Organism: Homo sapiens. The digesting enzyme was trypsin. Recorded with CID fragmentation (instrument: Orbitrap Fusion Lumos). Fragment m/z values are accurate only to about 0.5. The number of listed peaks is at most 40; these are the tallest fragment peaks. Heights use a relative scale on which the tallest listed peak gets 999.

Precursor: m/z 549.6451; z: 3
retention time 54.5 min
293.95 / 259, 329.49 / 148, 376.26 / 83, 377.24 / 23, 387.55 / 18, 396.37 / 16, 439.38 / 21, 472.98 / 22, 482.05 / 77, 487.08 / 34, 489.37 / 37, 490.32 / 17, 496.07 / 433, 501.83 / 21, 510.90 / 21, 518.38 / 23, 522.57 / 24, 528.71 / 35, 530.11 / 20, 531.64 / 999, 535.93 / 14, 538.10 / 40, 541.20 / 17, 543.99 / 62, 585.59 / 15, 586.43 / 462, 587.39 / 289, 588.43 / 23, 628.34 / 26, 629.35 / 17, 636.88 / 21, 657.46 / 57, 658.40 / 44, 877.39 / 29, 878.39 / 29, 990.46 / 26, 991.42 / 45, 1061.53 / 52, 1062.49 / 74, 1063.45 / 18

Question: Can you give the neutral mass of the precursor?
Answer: 1645.913 Da, which is the difference m/z − 1.00728 multiplied by 3.

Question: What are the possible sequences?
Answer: [TMT6plex]-QM[Oxidation]EGEGIAPIK[TMT6plex] (firm, 99%)

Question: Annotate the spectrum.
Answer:
* 376.26 = y1
* 489.37 = y2
* 586.43 = y3
* 293.95 = y3^2+
* 657.46 = y4
* 329.49 = y4^2+
* 877.39 = b6
* 439.38 = b6^2+
* 990.46 = b7
* 496.07 = b7^2+
* 1061.53 = b8
* 531.64 = b8^2+
* 377.24 = y1 isotope